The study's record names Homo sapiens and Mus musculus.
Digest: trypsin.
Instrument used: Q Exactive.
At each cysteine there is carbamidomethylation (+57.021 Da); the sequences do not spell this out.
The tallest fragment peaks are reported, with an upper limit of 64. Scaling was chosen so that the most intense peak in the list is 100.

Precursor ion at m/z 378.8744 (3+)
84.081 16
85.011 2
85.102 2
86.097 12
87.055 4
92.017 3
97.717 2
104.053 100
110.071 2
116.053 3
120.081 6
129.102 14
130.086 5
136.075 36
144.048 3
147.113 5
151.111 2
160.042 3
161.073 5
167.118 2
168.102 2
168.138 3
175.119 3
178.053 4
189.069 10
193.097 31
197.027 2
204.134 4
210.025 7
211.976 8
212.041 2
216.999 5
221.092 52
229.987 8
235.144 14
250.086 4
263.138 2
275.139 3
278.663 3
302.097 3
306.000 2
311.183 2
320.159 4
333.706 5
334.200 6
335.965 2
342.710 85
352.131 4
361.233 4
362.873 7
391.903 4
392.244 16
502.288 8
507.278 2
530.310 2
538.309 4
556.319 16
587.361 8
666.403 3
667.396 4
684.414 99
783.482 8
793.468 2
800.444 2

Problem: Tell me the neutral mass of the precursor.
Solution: Result 1133.601 Da; calc: (m/z − 1.00728) × 3.

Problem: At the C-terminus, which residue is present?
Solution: K, lysine.

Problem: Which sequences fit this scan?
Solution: MGYVPGRGLGK - 99%

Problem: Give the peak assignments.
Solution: 104.053 is M immonium, 684.414 is y7+, 342.710 is y7++, 221.092 is int(GY), 136.075 is Y immonium, 193.097 is int(GY-CO), 84.081 is K-NH3 immonium, 392.244 is y8++, 129.102 is y1-H2O+, 235.144 is int(YV-CO), 86.097 is L/I immonium, 189.069 is b2+, 502.288 is y10++, 783.482 is y8+, 587.361 is y6+, 334.200 is y7-NH3++, 161.073 is a2+, 147.113 is y1+, 130.086 is y1-NH3+, 352.131 is b3+, 320.159 is int(GYV), 204.134 is y2+, 538.309 is int(PGRGLG), 311.183 is int(PGR), 263.138 is int(YV)

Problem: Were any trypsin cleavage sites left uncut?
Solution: Number missed: 1, directly after R7.

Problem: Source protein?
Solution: Tuftelin-interacting protein 11 (TFIP11, Q9UBB9, Homo sapiens), residues 160 to 170 (other genes whose proteins hold it: 1).

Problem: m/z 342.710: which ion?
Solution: m/z: 342.710 | Ion: y7++ | Description: the last 7 residues (PGRGLGK), charge 2+